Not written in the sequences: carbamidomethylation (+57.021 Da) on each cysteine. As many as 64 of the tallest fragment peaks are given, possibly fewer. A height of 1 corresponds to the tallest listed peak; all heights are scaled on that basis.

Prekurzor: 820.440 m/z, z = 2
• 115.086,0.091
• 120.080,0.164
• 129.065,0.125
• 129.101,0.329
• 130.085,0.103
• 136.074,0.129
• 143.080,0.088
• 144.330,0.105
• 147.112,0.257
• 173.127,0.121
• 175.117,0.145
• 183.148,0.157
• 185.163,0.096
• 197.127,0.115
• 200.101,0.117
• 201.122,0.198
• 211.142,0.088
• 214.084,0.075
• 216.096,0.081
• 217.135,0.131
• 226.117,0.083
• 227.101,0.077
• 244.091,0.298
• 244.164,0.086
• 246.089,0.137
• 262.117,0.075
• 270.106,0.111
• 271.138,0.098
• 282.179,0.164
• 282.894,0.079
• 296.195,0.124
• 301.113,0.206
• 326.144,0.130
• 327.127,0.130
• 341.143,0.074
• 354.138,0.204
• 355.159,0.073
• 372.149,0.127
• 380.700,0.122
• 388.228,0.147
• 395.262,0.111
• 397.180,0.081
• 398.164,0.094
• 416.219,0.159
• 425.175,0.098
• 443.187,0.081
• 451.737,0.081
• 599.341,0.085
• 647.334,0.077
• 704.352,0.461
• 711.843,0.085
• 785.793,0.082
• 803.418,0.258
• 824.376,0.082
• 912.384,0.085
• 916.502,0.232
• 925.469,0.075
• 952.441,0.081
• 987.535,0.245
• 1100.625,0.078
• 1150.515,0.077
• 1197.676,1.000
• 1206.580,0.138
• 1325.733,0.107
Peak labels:
AA-CO internal 115.09
AG internal 129.07
y1-H2O 129.10
y1-NH3 130.09
AA internal 143.08
y1 147.11
PL-CO internal 183.15
AAG internal 200.10
PL internal 211.14
a3 216.10
GAP internal 226.12
b3 244.09
AAGA internal 271.14
APL internal 282.18
b5-H2O 354.14
b5 372.15
PLAL internal 395.26
b6-H2O 425.18
b6 443.19
y13++ 599.34
y7 647.33
y8 704.35
y9 803.42
y10 916.50
y11 987.54
y12 1100.63
y13 1197.68
y15 1325.73
Sequences that fit:
- GDAAGAPLALVGSGAEGVK	99%
Mods: none | Calculated mass: 1638.8577 Da | Intensity explained: 57% | Bond coverage: 11 of 18 | Protein: GATA zinc finger domain containing 2Ab (GATAD2A, A0A671UCR2)

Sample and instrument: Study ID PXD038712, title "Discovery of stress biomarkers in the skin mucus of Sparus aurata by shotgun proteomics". The origin of the sample is Sparus aurata. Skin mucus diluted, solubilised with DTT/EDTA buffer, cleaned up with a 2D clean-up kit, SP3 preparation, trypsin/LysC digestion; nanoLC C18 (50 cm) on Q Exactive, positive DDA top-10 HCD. Cleavage enzyme: trypsin. Instrument of acquisition: Q Exactive.